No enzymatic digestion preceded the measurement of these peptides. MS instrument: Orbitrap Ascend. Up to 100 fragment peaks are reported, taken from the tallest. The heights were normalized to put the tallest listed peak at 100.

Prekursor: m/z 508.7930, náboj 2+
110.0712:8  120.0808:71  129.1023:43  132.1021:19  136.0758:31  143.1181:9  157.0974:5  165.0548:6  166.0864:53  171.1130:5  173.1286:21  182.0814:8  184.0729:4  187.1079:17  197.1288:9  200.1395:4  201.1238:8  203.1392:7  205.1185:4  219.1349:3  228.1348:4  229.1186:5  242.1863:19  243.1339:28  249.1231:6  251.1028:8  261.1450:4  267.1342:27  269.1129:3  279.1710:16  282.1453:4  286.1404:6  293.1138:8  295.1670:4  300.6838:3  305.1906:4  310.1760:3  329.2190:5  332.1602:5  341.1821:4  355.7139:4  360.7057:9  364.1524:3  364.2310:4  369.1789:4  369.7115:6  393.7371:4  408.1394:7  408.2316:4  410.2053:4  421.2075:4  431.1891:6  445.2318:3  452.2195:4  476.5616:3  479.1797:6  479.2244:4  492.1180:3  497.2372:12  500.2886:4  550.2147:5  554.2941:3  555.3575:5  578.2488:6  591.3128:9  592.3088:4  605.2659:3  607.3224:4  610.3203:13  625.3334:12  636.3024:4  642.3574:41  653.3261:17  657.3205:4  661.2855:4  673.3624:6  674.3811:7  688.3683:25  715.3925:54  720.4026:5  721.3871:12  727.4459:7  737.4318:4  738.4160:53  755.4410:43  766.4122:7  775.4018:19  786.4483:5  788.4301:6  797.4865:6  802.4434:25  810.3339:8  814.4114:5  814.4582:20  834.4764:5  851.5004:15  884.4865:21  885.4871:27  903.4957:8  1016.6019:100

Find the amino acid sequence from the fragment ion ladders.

The 2+ precursor ion, m/z 508.7930, has neutral mass 1015.571 Da.

y series, read from the C-terminus, starting from water plus a proton (19.018):
y1 166.0864: +147.0686 = F
y2 279.1710: +113.0846 = L/I
y? 591.3128: +312.1418 = a stretch of undetermined residues
y? 688.3683: +97.0555 = P
y? 775.4018: +87.0335 = S
y? 903.4957: +128.0939 = K
Intact peptide (MH+) less the final y ion: 113.08 = L/I

We read the b series from the N-terminus, starting from a proton (1.007):
b2 242.1863: +241.1790 = maybe K + L/I; order not shown
b3 329.2190: +87.0327 = S
b? 738.4160: +409.1970 = a stretch of undetermined residues
b? 851.5004: +113.0844 = L/I
Remaining mass between the last b ion and MH+ - H2O: 147.07 = F

Combined: LKSP{312.1418}LF. These steps give only the mass of each gap. Any L could be I.

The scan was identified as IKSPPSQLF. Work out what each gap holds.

The gap of 312.1418 is PSQ, calculated 312.143.
The peptide's calculated mass is 1015.570 Da.

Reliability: 99%
Labelled peaks:
166.0864: y1
279.1710: y2
591.3128: y5
688.3683: y6
775.4018: y7
903.4957: y8
242.1863: b2
329.2190: b3
738.4160: b7
369.7115: b7^2
851.5004: b8
885.4871: y8-H2O
720.4026: b7-H2O
721.3871: b7-NH3
360.7057: b7-H2O^2
834.4764: b8-NH3
282.1453: internal SPP
369.1789: internal SPPS
410.2053: internal PPSQ
120.0808: F immonium